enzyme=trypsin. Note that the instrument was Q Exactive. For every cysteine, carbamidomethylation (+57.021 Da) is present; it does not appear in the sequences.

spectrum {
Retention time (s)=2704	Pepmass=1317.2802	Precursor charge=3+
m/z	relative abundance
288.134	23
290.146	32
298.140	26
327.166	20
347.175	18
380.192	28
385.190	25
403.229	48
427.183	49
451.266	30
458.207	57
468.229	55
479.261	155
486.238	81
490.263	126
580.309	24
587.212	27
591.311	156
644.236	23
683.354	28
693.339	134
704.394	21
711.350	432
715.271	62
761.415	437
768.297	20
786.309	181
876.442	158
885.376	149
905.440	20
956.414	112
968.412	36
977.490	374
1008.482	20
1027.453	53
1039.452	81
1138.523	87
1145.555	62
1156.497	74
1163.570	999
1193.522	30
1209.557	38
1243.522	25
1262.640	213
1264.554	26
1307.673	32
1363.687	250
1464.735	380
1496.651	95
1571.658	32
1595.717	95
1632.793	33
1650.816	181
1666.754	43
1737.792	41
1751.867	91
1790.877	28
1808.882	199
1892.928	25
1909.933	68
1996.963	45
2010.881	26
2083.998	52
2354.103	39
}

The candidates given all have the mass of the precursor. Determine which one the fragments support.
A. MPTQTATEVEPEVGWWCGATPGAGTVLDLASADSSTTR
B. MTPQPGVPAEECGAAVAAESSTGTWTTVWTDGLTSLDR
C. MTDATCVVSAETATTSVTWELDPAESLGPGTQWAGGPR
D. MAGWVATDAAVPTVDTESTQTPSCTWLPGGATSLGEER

MTPQPGVPAEECGAAVAAESSTGTWTTVWTDGLTSLDR, option B.

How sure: almost certain
Assigned peaks:
int TW 288.134
y2 290.146
int PAE 298.140
int TPQ 327.166
int PQPG 380.192
y3 403.229
int PAEE 427.183
b4 458.207
int PQPGV 479.261
y4 490.263
int PAEEC 587.212
y5 591.311
int PAEECG 644.236
a7 683.354
b7-H2O 693.339
y6 704.394
b7 711.350
y7 761.415
y8 876.442
y9 977.490
b10 1008.482
y10-H2O 1145.555
y10 1163.570
y11 1262.640
y12 1363.687
y13 1464.735
b15 1496.651
b16 1595.717
y14-H2O 1632.793
y14 1650.816
b17 1666.754
b18 1737.792
y15 1751.867
y16-H2O 1790.877
y16 1808.882
y17 1909.933
y18 1996.963
y19 2083.998